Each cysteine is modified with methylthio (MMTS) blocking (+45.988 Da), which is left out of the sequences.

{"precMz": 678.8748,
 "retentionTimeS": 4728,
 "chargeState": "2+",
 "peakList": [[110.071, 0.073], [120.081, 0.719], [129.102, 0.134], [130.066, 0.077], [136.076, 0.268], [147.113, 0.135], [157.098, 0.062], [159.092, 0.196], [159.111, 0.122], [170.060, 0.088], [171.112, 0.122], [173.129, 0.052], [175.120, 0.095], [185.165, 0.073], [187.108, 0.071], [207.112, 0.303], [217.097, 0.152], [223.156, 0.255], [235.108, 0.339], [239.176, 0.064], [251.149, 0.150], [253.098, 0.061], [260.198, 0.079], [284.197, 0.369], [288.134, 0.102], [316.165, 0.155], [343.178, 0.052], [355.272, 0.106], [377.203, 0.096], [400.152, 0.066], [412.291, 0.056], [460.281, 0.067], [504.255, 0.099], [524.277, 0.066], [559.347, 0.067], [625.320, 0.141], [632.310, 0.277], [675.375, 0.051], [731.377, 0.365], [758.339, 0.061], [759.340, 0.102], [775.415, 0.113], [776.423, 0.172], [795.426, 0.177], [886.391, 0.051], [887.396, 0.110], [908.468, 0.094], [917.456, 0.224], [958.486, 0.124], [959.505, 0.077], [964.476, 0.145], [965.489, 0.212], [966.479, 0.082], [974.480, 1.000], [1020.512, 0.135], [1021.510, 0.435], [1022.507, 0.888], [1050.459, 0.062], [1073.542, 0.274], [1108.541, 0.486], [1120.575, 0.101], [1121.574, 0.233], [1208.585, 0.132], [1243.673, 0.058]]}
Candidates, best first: {"LGLVGWVQNTNR": 0.99}
Precursor error: +3.0 ppm
Bonds covered: 9 of 11
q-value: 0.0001
Protein: acylphosphatase (Acyp1, A0A0G2K899)
Protein's organism: Rattus norvegicus
Observed mass: 1355.735 Da
Interpreted peaks: y1 +R (175.120), y4 +NTN (504.255), y5 +Q (632.310), y6 +V (731.377), y7 +W (917.456), y8 +G (974.480), y9 +V (1073.542), y11 +GL (1243.673), b2 +LG (171.112), b3 +L (284.197), internal VGW (343.178), imm. W (159.092)

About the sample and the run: Taxonomy: Rattus norvegicus. Recorded for this sample: strain: BXH6 recombinant inbred; material: liver; genotype: Tuft1 nonsense mutant. Digestion: trypsin. How were the spectra acquired? On Orbitrap Exploris 480, using HCD.